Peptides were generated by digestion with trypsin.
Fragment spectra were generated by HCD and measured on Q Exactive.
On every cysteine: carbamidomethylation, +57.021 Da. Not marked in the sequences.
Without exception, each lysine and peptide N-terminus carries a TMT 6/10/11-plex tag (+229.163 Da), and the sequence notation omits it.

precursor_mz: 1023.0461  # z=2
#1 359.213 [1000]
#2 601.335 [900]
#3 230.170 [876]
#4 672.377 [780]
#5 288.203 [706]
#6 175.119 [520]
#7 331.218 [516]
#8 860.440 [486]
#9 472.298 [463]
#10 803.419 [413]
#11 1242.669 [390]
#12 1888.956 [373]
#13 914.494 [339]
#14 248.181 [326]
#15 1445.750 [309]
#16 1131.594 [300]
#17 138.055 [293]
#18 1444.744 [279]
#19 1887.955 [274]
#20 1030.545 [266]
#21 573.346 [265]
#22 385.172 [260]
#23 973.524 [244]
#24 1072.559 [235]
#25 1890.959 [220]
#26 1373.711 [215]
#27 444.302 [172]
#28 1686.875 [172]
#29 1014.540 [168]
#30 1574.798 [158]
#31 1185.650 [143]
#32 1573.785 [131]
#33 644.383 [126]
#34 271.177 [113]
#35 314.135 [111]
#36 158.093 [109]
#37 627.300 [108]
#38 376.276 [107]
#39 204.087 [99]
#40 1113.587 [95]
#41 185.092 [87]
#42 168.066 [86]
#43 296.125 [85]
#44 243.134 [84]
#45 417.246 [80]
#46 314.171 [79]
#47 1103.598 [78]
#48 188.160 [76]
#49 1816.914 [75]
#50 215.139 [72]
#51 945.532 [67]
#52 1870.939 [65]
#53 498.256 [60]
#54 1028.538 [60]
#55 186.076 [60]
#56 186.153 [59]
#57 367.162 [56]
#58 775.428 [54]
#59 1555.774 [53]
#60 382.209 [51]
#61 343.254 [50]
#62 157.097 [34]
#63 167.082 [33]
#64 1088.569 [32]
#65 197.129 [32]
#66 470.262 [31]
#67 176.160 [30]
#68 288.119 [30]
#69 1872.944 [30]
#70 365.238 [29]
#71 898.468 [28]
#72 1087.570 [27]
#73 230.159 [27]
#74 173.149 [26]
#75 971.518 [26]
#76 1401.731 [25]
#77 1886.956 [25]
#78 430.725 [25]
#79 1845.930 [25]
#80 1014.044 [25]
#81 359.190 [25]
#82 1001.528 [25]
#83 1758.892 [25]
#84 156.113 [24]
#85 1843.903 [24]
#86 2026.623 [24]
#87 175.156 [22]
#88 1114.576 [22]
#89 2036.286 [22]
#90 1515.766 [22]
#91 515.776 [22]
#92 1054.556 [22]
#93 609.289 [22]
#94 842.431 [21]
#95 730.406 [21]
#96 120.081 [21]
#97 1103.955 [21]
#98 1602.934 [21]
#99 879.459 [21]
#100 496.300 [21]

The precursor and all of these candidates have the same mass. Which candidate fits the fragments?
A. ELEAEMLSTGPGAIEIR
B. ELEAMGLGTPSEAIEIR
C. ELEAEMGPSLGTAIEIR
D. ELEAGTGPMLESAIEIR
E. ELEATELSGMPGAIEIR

Answer: B
How many b and y ions match? 13 for A, 21 for B, 13 for C, 13 for D and 15 for E.

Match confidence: 0.99
Ions assigned: 175.119 [y1]; 288.203 [y2]; 417.246 [y3]; 730.406 [y6]; 914.494 [y8]; 1072.559 [y10]; 1185.650 [y11]; 1242.669 [y12]; 1373.711 [y13]; 1573.785 [y15]; 1686.875 [y16]; 359.213 [b1]; 472.298 [b2]; 601.335 [b3]; 672.377 [b4]; 803.419 [b5]; 860.440 [b6]; 973.524 [b7]; 1030.545 [b8]; 1131.594 [b9]; 1515.766 [b13]; 158.093 [y1-NH3]; 271.177 [y2-NH3]; 1054.556 [y10-H2O]; 1555.774 [y15-H2O]; 842.431 [b6-H2O]; 1113.587 [b9-H2O]; 331.218 [a1]; 444.302 [a2]; 573.346 [a3]; 644.383 [a4]; 775.428 [a5]; 945.532 [a7]; 1103.598 [a9]; 1014.044 [prec-H2O^2+]; 1014.540 [prec-NH3^2+]; 157.097 [internal PS-CO]; 167.082 [internal PS-H2O]; 185.092 [internal PS]; 215.139 [internal LE-CO]; 243.134 [internal LE]; 288.119 [internal SEA]; 296.125 [internal PSE-H2O]; 314.135 [internal PSE]; 314.171 [internal LEA]; 385.172 [internal PSEA]; 498.256 [internal PSEAI]; 627.300 [internal PSEAIE]; 230.170 [tag ion]; 1574.798 [y15 M+1]